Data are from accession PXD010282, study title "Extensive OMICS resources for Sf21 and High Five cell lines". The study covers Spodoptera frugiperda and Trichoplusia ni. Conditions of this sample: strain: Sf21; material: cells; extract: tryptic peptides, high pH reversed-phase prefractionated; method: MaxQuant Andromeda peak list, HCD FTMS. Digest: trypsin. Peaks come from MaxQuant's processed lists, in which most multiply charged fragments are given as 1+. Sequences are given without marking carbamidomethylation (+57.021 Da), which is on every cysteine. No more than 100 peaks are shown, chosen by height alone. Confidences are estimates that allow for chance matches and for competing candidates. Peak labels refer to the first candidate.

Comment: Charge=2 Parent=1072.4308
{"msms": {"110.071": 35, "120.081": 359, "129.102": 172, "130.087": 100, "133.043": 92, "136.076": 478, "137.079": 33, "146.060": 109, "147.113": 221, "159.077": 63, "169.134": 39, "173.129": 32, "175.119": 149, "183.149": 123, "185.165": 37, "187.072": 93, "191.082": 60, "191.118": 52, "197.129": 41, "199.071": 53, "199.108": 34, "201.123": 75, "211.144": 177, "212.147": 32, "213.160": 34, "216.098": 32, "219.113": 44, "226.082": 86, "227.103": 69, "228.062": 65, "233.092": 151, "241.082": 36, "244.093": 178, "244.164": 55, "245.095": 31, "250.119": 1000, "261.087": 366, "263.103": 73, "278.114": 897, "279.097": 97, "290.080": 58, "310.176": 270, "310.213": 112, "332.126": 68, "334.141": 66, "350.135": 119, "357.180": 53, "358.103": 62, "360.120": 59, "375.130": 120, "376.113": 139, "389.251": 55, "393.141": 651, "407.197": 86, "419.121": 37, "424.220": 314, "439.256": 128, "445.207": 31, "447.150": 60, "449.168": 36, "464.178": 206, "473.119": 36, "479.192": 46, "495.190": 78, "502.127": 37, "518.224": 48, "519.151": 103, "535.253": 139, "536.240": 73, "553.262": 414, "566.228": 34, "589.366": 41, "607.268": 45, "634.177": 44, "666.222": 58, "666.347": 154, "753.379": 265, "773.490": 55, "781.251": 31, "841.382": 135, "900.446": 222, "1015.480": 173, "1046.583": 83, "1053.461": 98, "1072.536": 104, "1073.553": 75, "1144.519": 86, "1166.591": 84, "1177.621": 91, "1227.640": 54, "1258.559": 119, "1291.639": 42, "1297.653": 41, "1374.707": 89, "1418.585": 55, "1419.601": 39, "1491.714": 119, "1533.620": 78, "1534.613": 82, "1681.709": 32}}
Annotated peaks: immonium F at 120.081 | y1-H2O at 129.102 | y1-NH3 at 130.087 | immonium C(cam) at 133.043 | immonium Y at 136.076 | immonium Y 13C at 137.079 | y1 at 147.113 | int(DA-CO) at 159.077 | int(SI-CO) at 173.129 | int(DA) at 187.072 | int(AF-CO) at 191.118 | int(SI) at 201.123 | int(NE-CO) at 216.098 | int(AF) at 219.113 | int(NE-H2O) at 226.082 | int(NE) at 244.093 | int(NE) 13C at 245.095 | a2 at 250.119 | b2-NH3 at 261.087 | int(FD) at 263.103 | b2 at 278.114 | int(YD) at 279.097 | y2 at 310.176 | int(DAF) at 334.141 | int(YDA) at 350.135 | int(IEN) at 357.180 | b3-H2O at 375.130 | b3-NH3 at 376.113 | b3 at 393.141 | y3-NH3 at 407.197 | y3 at 424.220 | b4-NH3 at 447.150 | int(DAFD) at 449.168 | b4 at 464.178 | int(DCNE) at 519.151 | y4-H2O at 535.253 | y4-NH3 at 536.240 | y4 at 553.262 | y5 at 666.347 | y6 at 753.379 | y7 at 900.446 | y8 at 1015.480 | y9 at 1144.519 | y10 at 1258.559 | y11 at 1418.585 | y11 13C at 1419.601 | y12 at 1533.620 | y12 13C at 1534.613
Best hit: NYDAFDCNEDFSIENYK
Chance of being right: 0.99
Not ruled out: none in contention
Theoretical neutral mass: 2142.8477 Da
Share of listed intensity explained: 71%
Bonds covered: 15 of 16
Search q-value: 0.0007
Observed mass: 2142.847 Da
Residues whose order the peaks leave open: N1-Y2